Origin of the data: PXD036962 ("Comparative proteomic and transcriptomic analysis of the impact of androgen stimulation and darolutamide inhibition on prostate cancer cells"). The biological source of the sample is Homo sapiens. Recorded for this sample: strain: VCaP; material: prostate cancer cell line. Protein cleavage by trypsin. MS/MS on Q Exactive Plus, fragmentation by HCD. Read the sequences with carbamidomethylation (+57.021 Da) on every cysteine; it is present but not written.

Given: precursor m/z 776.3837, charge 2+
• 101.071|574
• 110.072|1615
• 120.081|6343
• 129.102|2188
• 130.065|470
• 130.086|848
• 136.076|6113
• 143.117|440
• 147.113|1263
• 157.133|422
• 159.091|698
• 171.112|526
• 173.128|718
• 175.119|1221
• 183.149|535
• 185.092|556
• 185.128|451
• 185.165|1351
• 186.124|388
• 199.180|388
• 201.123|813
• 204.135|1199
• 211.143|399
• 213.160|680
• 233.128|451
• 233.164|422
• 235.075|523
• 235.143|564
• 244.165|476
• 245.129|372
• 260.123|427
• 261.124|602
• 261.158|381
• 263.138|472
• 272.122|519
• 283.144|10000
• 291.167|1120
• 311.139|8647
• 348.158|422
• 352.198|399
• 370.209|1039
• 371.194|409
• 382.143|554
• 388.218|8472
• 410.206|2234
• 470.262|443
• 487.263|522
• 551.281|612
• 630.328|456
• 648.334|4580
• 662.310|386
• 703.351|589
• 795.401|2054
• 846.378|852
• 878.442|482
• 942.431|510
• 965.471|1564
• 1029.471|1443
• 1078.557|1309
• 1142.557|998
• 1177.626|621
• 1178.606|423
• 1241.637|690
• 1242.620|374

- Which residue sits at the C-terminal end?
  Lysine, K.

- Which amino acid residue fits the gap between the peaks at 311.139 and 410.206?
  The match is valine (V): gap 99.067, residue mass 99.068.

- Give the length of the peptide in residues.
  Length: 13 residues.

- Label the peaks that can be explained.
  147.11 (y1 +K) | 204.14 (y2 +G) | 291.17 (y3 +S) | 388.22 (y4 +P) | 551.28 (y5 +Y) | 648.33 (y6 +P) | 795.40 (y7 +F) | 942.43 (y8 +M[Oxidation]) | 1029.47 (y9 +S) | 1142.56 (y10 +L) | 311.14 (b2 +FY) | 410.21 (b3 +V) | 129.10 (y1-H2O) | 130.09 (y1-NH3) | 186.12 (y2-H2O) | 370.21 (y4-H2O) | 371.19 (y4-NH3) | 630.33 (y6-H2O) | 878.44 (y8-CH4SO) | 965.47 (y9-CH4SO) | 1078.56 (y10-CH4SO) | 1177.63 (y11-CH4SO) | 283.14 (a2) | 173.13 (internal LS-CO) | 185.09 (internal PS) | 185.17 (internal VL-CO) | 201.12 (internal LS) | 213.16 (internal VL) | 233.13 (internal PY-CO) | 235.08 (internal SM[Oxidation]) | 235.14 (internal YV-CO) | 245.13 (internal FP) | 261.12 (internal PY) | 263.14 (internal YV) | 348.16 (internal LSM[Oxidation]) | 382.14 (internal SM[Oxidation]F) | 120.08 (immonium F) | 136.08 (immonium Y)

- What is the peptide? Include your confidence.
  FYVLSM[Oxidation]FPYPSGK
Conf.: 0.99

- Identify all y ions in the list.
  y1, y2, y3, y4, y5, y6, y7, y8, y9 and y10.

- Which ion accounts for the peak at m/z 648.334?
  The peak at m/z 648.334 belongs to y6, i.e. the last 6 residues (PYPSGK), charge 1+.